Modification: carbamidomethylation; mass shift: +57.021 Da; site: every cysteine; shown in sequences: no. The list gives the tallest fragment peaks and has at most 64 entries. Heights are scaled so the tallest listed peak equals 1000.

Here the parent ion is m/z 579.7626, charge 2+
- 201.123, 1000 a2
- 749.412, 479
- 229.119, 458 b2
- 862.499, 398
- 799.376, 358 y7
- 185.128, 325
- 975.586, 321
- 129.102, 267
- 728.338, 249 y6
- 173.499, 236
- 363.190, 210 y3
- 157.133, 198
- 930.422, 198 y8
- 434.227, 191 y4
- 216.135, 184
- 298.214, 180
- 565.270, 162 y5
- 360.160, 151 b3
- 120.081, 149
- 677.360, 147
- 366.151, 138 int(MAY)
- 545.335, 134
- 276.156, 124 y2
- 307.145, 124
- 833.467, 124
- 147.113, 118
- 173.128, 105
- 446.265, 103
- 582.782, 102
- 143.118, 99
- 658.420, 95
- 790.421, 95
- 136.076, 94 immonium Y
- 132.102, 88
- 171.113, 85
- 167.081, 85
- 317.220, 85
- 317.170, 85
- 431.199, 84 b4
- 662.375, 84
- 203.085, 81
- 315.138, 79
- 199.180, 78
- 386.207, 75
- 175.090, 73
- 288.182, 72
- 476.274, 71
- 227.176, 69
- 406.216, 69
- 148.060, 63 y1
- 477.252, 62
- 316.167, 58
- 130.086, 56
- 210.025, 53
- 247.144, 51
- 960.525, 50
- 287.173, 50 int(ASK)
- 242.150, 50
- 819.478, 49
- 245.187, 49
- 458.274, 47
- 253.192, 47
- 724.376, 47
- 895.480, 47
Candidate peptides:
- DLMAYMASKE | firm, 99%
Theoretical neutral mass: 1157.5097 Da
Intensity explained: 38%
Cleavages seen: 8 of 9
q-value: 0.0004
Observed mass: 1157.511 Da
Peptide ends: one end was not made by the enzyme
Stretches of unproven order: D1-L2

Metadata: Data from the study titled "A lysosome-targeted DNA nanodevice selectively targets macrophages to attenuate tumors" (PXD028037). Species: Mus musculus. Proteins were proteolysed with trypsin. MS2 spectra: HCD, acquired on Orbitrap Fusion Lumos.